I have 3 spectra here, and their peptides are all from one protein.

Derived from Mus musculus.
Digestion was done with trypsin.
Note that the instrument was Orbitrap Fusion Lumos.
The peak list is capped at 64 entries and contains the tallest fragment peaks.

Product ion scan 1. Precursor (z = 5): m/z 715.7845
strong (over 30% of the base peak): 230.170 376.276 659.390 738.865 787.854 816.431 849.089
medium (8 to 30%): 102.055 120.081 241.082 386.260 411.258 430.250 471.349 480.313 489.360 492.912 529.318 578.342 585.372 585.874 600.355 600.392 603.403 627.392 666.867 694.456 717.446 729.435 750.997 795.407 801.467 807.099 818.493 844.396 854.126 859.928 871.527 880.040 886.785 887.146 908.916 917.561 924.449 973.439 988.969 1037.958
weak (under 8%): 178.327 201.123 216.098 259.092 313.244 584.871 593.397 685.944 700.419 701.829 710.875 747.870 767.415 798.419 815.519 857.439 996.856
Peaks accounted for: 376.276 [y1 +K(+229.16)] | 489.360 [y2 +L] | 603.403 [y3 +N] | 717.446 [y4 +N] | 818.493 [y5 +T] | 917.561 [y6 +V] | 694.456 [y8++ +K(+229.16)I] | 750.997 [y9++ +L] | 815.519 [y10++ +E] | 880.040 [y11++ +E] | 430.250 [b2 +(+229.16)-AE] | 529.318 [b3 +V] | 600.355 [b4 +A] | 701.829 [b8++] | 787.854 [b10++ +GD] | 844.396 [b11++ +L] | 908.916 [b12++ +E] | 973.439 [b13++ +E] | 1037.958 [b14++ +E] | 849.089 [b16+++ +LK(+229.16)] | 886.785 [b17+++ +I] | 471.349 [y2-H2O] | 700.419 [y4-NH3] | 801.467 [y5-NH3] | 685.944 [y8-NH3++] | 871.527 [y11-NH3++] | 798.419 [b6-H3PO4] | 578.342 [b7-H3PO4++] | 738.865 [b10-H3PO4++] | 795.407 [b11-H3PO4++] | 859.928 [b12-H3PO4++] | 924.449 [b13-H3PO4++] | 988.969 [b14-H3PO4++] | 201.123 [internal-VT] | 216.098 [internal-TN] | 241.082 [internal-EE-H2O] | 259.092 [internal-EE] | 600.392 [internal-ELK(+229.16)] | 729.435 [internal-EELK(+229.16)] | 102.055 [immonium E] | 230.170 [whole tag]
Sequences that fit: {"(+229.16)-AEVAES(+79.97)K(+229.16)C(+45.99)GDLEEELK(+229.16)IVTNNLK(+229.16)": "confident"}

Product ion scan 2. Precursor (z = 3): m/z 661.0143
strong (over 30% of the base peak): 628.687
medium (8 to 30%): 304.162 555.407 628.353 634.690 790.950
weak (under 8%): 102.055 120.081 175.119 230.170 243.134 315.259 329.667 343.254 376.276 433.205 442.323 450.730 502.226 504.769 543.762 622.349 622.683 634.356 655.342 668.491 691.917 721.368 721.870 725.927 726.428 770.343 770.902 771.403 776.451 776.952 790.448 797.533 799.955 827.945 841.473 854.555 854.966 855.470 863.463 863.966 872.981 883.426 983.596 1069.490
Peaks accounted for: 175.119 [y1 +R] | 304.162 [y2 +E] | 433.205 [y3 +E] | 343.254 [b1 +(+229.16)-L] | 442.323 [b2 +V] | 555.407 [b3 +I] | 668.491 [b4 +L] | 797.533 [b5 +E] | 854.555 [b6 +G] | 983.596 [b7 +E] | 502.226 [y4-H3PO4] | 329.667 [y5-H3PO4++] | 450.730 [y7-H3PO4++] | 543.762 [y9-H3PO4++] | 721.368 [y12-H3PO4++] | 770.902 [y13-H3PO4++] | 725.927 [b11-H3PO4++] | 790.448 [b12-H3PO4++] | 854.966 [b13-H3PO4++] | 315.259 [a1] | 628.353 [precursor-H3PO4+++] | 655.342 [precursor-NH3+++] | 102.055 [immonium E] | 230.170 [whole tag] | 726.428 [b11-H3PO4++ M+1] | 771.403 [y13-H3PO4++ M+1] | 855.470 [b13-H3PO4++ M+1]
Sequences that fit: {"(+229.16)-LVILEGELERS(+79.97)EER": "confident"}

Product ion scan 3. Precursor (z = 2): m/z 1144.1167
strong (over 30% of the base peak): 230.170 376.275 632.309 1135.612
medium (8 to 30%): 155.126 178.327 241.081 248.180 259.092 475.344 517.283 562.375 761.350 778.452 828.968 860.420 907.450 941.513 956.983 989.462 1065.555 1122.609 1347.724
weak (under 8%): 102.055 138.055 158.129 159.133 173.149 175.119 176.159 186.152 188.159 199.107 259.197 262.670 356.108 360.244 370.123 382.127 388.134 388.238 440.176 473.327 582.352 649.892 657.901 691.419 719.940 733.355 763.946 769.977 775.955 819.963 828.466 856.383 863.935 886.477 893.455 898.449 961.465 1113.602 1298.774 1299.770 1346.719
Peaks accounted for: 376.275 [y1 +K(+229.16)] | 475.344 [y2 +V] | 562.375 [y3 +S] | 691.419 [y4 +E] | 778.452 [y5 +S] | 941.513 [y6 +Y] | 1298.774 [y7 +K(+229.16)] | 649.892 [y7++] | 763.946 [y9++ +VE] | 828.466 [y10++ +E] | 388.238 [b2 +(+229.16)-GT] | 517.283 [b3 +E] | 632.309 [b4 +D] | 761.350 [b5 +E] | 860.420 [b6 +V] | 989.462 [b7 +E] | 1346.719 [b8 +K(+229.16)] | 259.197 [a1] | 360.244 [a2] | 733.355 [a5] | 961.465 [a7] | 1135.612 [precursor-NH3++] | 102.055 [immonium E] | 230.170 [whole tag] | 1299.770 [y7 M+1]
Sequences that fit: {"(+229.16)-GTEDEVEK(+229.16)YSESVK(+229.16)": "confident"}

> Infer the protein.
Tropomyosin beta chain (Tpm2, P58774).

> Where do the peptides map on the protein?
GTEDEVEKYSESVK (52-65), LVILEGELERSEER (169-182), AEVAESKCGDLEEELKIVTNNLK (183-205).

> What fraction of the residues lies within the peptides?
The covered part amounts to 51 of 284 residues (18%).